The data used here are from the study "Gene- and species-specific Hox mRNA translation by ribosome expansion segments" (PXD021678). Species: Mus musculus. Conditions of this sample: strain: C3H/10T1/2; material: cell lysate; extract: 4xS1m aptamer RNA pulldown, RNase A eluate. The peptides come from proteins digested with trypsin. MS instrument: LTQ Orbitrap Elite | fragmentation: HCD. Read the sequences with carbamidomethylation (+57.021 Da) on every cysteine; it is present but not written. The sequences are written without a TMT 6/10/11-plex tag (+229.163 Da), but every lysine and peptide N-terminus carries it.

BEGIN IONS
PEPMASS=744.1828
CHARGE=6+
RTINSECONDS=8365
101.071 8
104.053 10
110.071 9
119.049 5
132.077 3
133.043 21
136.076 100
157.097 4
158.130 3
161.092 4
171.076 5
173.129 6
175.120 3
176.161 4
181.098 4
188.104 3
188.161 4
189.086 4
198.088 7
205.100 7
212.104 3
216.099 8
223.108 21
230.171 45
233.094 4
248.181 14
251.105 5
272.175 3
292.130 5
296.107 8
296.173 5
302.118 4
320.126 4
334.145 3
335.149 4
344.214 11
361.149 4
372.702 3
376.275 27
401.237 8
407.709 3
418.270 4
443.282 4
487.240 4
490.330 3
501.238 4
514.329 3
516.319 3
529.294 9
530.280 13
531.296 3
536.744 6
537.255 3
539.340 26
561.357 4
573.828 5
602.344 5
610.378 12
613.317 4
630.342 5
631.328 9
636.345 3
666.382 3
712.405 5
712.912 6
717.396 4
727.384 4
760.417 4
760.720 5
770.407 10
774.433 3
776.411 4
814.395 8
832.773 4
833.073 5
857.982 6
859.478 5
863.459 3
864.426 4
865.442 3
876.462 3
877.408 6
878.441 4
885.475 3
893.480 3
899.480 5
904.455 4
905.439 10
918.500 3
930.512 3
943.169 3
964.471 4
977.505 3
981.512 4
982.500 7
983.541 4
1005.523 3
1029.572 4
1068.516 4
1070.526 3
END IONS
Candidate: NGQ[Deamidated]TNCYQSYSTMSITDCRETGSSKYPNCAYK
Probability: 30%
Alternatives: NGQTNCYQSYSTMSITDCRETGSSKYPNCAYK isolated at M+1 (prob. 15%); NGQTNCYQSYSTMSITDCRETGSSKYPN[Deamidated]CAYK (prob. 10%); NGQTNCYQ[Deamidated]SYSTMSITDCRETGSSKYPNCAYK (prob. 10%)
Explained peaks, assuming the first: Imm-Q = 101.071, Imm-M = 104.053, Imm-C(cam) = 133.043, Imm-Y = 136.076, cleaved tag = 230.171, internal STM-H2O = 302.118, internal STM = 320.126, b1 = 344.214, y1 = 376.275, b2 = 401.237, b3 = 530.280, y2 = 539.340, y3 = 610.378, b4-H2O = 613.317, b4 = 631.328, y4 = 770.407, y6-NH3 = 964.471, y6 = 981.512